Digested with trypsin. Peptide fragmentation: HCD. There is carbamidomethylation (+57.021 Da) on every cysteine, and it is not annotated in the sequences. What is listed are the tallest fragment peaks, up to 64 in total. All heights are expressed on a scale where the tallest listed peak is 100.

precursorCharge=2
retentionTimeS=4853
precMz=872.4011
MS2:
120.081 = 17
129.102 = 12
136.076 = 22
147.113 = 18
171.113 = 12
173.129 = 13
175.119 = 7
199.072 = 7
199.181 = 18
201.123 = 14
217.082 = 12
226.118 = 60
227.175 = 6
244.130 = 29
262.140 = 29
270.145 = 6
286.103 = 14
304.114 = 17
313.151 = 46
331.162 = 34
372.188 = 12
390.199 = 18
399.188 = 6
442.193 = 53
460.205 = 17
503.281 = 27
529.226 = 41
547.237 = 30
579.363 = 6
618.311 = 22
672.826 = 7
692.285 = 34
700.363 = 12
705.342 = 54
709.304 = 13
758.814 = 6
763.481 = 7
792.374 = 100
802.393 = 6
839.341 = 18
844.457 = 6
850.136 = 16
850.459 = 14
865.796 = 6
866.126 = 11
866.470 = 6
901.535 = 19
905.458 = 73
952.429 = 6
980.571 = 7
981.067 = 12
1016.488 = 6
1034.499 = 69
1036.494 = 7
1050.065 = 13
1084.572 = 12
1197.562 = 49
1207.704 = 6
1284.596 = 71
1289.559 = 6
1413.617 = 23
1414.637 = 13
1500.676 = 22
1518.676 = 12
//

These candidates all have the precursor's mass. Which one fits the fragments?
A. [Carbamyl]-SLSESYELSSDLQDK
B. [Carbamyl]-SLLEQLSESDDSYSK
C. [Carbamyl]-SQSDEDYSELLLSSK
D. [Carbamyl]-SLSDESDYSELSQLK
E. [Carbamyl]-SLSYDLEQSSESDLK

[Carbamyl]-SLSESYELSSDLQDK, choice A. The matched b and y ions number 18 for A, 3 for B, 1 for C, 5 for D and 5 for E.

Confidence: 99%
Labelled peaks:
y1: 147.113
y2: 262.140
y3: 390.199
y4: 503.281
y5: 618.311
y6: 705.342
y7: 792.374
y8: 905.458
y9: 1034.499
y10: 1197.562
y11: 1284.596
y13: 1500.676
b2: 244.130
b3: 331.162
b4: 460.205
b5: 547.237
b7: 839.341
b8: 952.429
y1-H2O: 129.102
y3-H2O: 372.188
y9-H2O: 1016.488
b2-H2O: 226.118
b3-H2O: 313.151
b4-H2O: 442.193
b5-H2O: 529.226
b6-H2O: 692.285
int(LS-CO): 173.129
int(SE-H2O): 199.072
int(LS): 201.123
int(SE): 217.082
int(SES-H2O): 286.103
int(SES): 304.114
Y immonium: 136.076